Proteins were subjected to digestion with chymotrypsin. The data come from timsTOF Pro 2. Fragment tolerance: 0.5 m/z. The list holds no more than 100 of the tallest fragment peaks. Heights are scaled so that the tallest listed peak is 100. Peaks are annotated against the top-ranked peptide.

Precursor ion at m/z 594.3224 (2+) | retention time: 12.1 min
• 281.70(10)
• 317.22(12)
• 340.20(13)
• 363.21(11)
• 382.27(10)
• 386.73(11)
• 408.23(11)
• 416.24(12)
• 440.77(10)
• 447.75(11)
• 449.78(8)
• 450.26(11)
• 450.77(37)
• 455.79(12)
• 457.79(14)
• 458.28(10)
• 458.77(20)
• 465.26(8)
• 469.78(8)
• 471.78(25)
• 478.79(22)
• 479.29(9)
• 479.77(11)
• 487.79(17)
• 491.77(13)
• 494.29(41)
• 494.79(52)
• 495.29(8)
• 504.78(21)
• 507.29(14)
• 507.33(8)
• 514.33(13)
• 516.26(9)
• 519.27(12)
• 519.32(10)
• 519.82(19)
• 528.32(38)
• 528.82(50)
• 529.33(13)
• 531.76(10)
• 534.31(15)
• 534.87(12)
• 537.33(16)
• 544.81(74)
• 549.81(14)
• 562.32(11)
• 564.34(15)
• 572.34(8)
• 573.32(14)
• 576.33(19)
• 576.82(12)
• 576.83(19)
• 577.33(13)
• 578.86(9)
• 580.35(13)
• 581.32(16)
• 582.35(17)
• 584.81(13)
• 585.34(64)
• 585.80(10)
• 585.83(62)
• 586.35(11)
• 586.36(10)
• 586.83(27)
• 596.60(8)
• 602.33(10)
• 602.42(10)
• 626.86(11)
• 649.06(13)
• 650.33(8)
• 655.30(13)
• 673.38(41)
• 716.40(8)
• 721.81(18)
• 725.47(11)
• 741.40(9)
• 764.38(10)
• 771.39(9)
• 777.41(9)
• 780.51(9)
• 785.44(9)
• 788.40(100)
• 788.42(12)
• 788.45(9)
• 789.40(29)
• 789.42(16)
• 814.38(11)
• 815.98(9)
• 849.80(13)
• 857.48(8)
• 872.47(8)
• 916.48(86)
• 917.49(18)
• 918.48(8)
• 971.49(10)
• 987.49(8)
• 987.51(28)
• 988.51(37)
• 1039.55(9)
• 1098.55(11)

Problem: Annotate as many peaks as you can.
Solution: y3 +AIN (317.22), y5 +ER (602.33), y6 +A (673.38), y7 +D (788.40), y8 +K (916.48), y9 +A (987.51), y9^2 (494.29), y10^2 +T (544.81), b10^2 (528.32), y6-H2O (655.30), y7-NH3 (771.39), b4-H2O (382.27), parent-H2O^2 (585.34), y8 13C (917.49)

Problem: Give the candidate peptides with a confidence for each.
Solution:
1. VTAKDAERAIN [high]

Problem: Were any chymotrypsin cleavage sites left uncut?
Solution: No site was missed.